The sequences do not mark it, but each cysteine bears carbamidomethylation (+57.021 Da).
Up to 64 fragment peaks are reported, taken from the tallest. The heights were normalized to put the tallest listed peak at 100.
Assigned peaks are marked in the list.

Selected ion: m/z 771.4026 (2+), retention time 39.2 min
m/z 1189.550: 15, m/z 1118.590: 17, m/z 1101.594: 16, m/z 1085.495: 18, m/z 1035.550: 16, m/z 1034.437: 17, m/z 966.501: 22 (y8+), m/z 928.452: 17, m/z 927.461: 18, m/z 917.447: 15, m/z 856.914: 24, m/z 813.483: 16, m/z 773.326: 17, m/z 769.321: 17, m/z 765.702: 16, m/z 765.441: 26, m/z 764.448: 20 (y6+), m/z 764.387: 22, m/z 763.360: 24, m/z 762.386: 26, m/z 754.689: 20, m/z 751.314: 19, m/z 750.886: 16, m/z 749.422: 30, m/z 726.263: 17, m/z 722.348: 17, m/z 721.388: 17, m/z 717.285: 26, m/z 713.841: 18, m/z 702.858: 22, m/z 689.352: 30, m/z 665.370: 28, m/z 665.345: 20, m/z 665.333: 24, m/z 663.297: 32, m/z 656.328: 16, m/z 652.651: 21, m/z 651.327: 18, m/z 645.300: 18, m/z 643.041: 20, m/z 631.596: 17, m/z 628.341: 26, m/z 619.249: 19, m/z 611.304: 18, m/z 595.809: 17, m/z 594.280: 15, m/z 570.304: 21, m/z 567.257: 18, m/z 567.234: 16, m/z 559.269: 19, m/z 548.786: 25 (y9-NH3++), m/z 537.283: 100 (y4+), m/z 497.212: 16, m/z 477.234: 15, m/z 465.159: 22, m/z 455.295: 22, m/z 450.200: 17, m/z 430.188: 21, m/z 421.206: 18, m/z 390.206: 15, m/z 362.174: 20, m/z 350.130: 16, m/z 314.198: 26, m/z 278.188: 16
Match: TLVDFSDVKPQHR, 50%
Observed mass: 1540.791 Da

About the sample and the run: Experimental condition: organism: Macaca fascicularis; material: sperm. The proteins underwent trypsin digestion. MS/MS acquired on timsTOF Pro.